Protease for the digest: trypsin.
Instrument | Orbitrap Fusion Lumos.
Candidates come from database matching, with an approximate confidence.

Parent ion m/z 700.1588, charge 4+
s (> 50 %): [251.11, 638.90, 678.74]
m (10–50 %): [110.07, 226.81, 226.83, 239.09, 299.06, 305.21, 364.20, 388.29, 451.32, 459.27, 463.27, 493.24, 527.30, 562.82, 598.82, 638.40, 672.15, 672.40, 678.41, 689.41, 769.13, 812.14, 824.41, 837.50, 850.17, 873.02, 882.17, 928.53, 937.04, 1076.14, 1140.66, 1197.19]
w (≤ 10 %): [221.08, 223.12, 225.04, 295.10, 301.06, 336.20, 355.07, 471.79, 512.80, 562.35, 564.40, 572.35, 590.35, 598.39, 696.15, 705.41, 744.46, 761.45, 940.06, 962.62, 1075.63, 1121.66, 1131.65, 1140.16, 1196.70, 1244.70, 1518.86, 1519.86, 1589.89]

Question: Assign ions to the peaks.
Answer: 251.11 = b2, 463.27 = b5^2, 812.14 = y16^3, 837.50 = y12^2, 110.07 = Imm-H, 493.24 = b4, 873.02 = y13^2, 527.30 = b6^2, 364.20 = b3, 305.21 = intact tag, 928.53 = y14-NH3^2, 1197.19 = b16-NH3^2, 459.27 = y4, 937.04 = y14^2, 562.82 = b7^2, 769.13 = y15^3, 336.20 = a3, 1196.70 = b16-H2O^2, 572.35 = y5, 744.46 = y10^2, 761.45 = internal EK(tmtpro)QA, 223.12 = a2

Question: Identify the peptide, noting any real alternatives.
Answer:
  (ac)-AHIEK(tmtpro)QAGELQEK(tmtpro)LIAVNR - confident, 99%

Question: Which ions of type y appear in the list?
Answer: y4, y5, y10, y12, y13, y14, y15 and y16.

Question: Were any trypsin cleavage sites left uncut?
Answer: Yes, 2; the enzyme did not cut after K5 and K13.

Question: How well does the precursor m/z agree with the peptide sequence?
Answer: With a calculated m/z of 700.1600, the error comes to -1.6 ppm.

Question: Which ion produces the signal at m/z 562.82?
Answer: m/z 562.82 represents b7^2, namely the first 7 residues (AHIEKQA), charge 2+.